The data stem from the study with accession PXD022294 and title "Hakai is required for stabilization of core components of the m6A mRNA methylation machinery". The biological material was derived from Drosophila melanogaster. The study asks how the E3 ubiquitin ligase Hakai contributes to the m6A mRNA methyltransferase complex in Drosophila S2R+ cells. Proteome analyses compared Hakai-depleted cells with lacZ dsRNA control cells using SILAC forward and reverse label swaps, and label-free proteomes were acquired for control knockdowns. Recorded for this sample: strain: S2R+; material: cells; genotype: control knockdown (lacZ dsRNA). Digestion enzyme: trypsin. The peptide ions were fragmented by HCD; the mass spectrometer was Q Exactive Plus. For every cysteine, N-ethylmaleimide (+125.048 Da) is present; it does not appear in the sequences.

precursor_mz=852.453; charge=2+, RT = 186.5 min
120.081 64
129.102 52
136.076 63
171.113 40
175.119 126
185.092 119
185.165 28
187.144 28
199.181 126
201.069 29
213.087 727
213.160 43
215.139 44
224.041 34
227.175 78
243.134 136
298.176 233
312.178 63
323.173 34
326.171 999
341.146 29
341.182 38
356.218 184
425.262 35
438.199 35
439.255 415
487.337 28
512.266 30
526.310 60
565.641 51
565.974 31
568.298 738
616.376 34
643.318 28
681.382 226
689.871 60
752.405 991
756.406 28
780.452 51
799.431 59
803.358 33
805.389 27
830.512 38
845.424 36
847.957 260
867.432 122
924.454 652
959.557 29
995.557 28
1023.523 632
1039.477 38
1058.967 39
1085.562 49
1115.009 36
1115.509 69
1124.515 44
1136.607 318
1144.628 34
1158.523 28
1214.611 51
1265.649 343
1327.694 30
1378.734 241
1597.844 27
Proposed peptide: [Delta:H(2)C(2)]-DAILEIVGDPETLHR
Assignment confidence: 90%
Mods: an acetaldehyde adduct on the N-terminus
Calculated monoisotopic mass: 1702.8890 Da
Intensity explained: 83%
Observed mass: 1702.891 Da
Peak identities: y1 at 175.12, a2 at 185.09, int. IV-CO at 185.17, int. TL-CO at 187.14, int. IL-CO at 199.18, b2 at 213.09, int. IV at 213.16, int. TL at 215.14, int. IL at 227.18, int. LE at 243.13, a3 at 298.18, y2 at 312.18, b3 at 326.17, int. ILE at 356.22, y3 at 425.26, b4 at 439.26, y9^2 at 512.27, y4 at 526.31, b5 at 568.30, b6 at 681.38, y12^2 at 689.87, y6 at 752.41, b7 at 780.45, y7 at 867.43, y8 at 924.45, y9 at 1023.52, y10 at 1136.61, y11 at 1265.65, y12 at 1378.73